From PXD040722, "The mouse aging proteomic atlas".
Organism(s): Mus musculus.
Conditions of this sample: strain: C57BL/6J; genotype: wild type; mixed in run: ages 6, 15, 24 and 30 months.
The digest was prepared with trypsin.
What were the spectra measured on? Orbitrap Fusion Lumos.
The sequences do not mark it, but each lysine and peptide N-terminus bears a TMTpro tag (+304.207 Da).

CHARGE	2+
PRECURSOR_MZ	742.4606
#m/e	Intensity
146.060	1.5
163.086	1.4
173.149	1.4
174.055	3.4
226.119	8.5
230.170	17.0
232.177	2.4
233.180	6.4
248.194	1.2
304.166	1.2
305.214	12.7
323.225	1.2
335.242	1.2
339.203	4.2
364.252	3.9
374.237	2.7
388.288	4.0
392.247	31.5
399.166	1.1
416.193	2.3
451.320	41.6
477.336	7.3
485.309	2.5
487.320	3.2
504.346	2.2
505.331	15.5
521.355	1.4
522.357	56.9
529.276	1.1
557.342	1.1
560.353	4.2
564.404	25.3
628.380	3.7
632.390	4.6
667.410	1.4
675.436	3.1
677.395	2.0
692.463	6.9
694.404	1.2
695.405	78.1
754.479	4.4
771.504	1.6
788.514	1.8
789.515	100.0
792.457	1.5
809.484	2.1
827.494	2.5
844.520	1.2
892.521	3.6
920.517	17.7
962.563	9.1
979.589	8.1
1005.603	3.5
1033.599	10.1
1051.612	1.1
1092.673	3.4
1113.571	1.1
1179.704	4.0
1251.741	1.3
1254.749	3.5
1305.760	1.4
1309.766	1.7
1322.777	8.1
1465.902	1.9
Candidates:
1. SLW[Trp->Kynurenin]PQIK, 0.90
Modified residues: oxidation to kynurenine on W3 | Monoisotopic mass: 1482.9055 Da | Explained intensity: 72% | Backbone bonds with an ion: 6 of 6 | Protein's organism: Mus musculus
Identified fragments: 226.119 = internal PQ; 304.166 = internal LW[Trp->Kynurenin]; 305.214 = whole tag; 339.203 = internal PQI; 364.252 = a(1); 392.247 = b(1); 416.193 = internal W[Trp->Kynurenin]PQ; 451.320 = y(1); 477.336 = a(2); 487.320 = b(2)-18; 505.331 = b(2); 529.276 = internal LW[Trp->Kynurenin]PQ; 564.404 = y(2); 667.410 = a(3); 675.436 = y(3)-17; 677.395 = b(3)-18; 692.463 = y(3); 695.405 = b(3); 771.504 = y(4)-18; 789.515 = y(4); 792.457 = b(4); 892.521 = a(5); 920.517 = b(5); 962.563 = y(5)-17; 979.589 = y(5); 1005.603 = a(6); 1033.599 = b(6); 1092.673 = y(6)